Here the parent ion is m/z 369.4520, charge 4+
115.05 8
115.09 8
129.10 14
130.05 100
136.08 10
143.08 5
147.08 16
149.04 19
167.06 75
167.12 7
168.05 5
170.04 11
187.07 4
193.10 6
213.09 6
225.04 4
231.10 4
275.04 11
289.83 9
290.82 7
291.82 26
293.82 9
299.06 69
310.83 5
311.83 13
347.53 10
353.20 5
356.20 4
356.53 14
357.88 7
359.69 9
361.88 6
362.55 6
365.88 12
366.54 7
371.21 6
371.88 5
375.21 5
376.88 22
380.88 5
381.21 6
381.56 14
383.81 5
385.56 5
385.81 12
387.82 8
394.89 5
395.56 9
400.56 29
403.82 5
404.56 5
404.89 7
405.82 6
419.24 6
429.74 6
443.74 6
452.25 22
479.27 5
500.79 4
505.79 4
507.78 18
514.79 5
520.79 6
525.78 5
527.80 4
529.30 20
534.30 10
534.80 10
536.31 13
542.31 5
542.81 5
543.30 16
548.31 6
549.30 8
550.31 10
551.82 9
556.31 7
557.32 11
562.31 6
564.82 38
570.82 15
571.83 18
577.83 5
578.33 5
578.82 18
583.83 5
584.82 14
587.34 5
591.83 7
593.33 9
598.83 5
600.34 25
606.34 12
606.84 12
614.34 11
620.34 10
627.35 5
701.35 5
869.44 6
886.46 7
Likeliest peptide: GGGYRARPAKAAATQ
Chance of being right: 0.99
Modifications: none | Formula: C62H103N23O19 | Theoretical neutral mass: 1473.7801 Da | Precursor error: -0.8 ppm | Backbone bonds with an ion: 8 of 14 | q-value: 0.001 | Protein match: Fibrinogen beta chain (FGB, P02675) | Neutral mass: 1473.779 Da | Residues the ladder does not order: G3-R7, P8-A9
Fragment matches: 115.05: b2, 130.05: y1-NH3, 136.08: imm(Y), 147.08: y1, 231.10: y2-NH3, 359.69: b7++, 443.74: b9++, 507.78: b10++, 534.30: b11-H2O++, 534.80: b11-H2O++ isotope, 543.30: b11++, 578.82: b12++, 614.34: b13++, 701.35: b7-NH3, 869.44: b9-NH3, 886.46: b9

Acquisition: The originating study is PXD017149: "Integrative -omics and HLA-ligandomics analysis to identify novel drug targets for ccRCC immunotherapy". Source species: Homo sapiens. There was no protease digestion in this experiment. These are HCD spectra acquired on LTQ Orbitrap.